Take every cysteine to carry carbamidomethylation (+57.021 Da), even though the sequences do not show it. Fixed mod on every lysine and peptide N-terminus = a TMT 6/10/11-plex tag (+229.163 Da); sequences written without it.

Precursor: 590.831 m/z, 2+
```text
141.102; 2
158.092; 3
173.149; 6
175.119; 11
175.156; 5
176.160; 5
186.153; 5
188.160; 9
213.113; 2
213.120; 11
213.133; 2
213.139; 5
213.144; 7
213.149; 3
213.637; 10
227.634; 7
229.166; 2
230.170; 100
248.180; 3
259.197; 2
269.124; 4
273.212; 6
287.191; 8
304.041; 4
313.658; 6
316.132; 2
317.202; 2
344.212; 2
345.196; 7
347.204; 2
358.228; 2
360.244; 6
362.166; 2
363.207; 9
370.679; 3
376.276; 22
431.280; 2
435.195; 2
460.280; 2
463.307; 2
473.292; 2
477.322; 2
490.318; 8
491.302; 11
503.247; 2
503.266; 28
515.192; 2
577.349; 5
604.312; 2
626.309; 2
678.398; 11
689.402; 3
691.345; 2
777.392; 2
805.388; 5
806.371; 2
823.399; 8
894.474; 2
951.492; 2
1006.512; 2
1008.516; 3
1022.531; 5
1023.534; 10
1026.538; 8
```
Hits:
1. GTDTSNK, 0.99
Modifications: only the fixed ones | Calculated monoisotopic mass: 1179.6501 Da | Backbone bonds with an ion: 5 of 6 | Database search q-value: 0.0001 | Protein's organism: Mus musculus | Order taken from the database: T2-D3
Peak assignments: 230.170 [cleaved tag], 259.197 [a1], 287.191 [b1], 360.244 [a2], 376.276 [y1], 473.292 [y2-NH3], 490.318 [y2], 503.266 [b3], 577.349 [y3], 604.312 [b4], 678.398 [y4], 691.345 [b5], 777.392 [a6], 805.388 [b6], 894.474 [y6]

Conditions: The analysed material came from Mus musculus. Experimental condition: material: liver. Digestion enzyme: trypsin. Which instrument? Q Exactive HF.